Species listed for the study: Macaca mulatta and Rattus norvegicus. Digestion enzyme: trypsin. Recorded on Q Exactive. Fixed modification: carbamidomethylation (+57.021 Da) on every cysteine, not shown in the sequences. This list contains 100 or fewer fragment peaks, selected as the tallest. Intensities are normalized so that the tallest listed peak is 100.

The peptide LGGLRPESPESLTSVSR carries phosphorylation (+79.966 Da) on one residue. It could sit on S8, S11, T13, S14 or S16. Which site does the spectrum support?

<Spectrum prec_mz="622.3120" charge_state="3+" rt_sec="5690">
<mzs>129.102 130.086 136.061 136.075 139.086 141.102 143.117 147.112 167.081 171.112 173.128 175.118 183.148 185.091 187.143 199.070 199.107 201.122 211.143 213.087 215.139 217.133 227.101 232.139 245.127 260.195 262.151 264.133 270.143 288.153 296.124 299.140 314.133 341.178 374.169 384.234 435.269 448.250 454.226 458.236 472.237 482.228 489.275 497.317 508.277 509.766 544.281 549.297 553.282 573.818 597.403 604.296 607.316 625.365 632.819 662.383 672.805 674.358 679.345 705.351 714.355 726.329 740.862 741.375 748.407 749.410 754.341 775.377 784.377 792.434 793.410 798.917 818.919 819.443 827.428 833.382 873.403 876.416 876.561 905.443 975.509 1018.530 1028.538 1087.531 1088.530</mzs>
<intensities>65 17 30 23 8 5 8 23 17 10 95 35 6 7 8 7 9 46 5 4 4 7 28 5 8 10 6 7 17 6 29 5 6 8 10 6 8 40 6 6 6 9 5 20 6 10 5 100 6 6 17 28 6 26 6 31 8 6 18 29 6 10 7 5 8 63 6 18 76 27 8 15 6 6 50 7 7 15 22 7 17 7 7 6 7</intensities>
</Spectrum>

Site: S8. Peptide: LGGLRPES(+79.97)PESLTSVSR. The site that agrees with y7 at 749.410 and y9 at 975.509 is S8 and not S11. y5 at 549.297, y6 at 662.383 and y7 at 749.410: consistent with S8, not with T13. S8 fits y4 at 448.250, y5 at 549.297 and y7 at 749.410; the alternative, S14, fails to.

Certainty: very high
Matched peaks:
- a2, 143.117
- b2, 171.112
- y1, 175.118
- y2, 262.151
- int. TSV-H2O, 270.143
- int. TSV, 288.153
- int. PES-H2O, 296.124
- int. PES, 314.133
- int. GGLR, 384.234
- y4, 448.250
- b5, 497.317
- b10-H3PO4^2+, 509.766
- y5, 549.297
- b11-H3PO4^2+, 553.282
- y6, 662.383
- y7, 749.410
- y13-NH3^2+, 754.341
- b8-H3PO4, 792.434
- y15-H3PO4^2+, 798.917
- y16-H3PO4^2+, 827.428
- y16^2+, 876.416
- y9, 975.509
- b10-H3PO4, 1018.530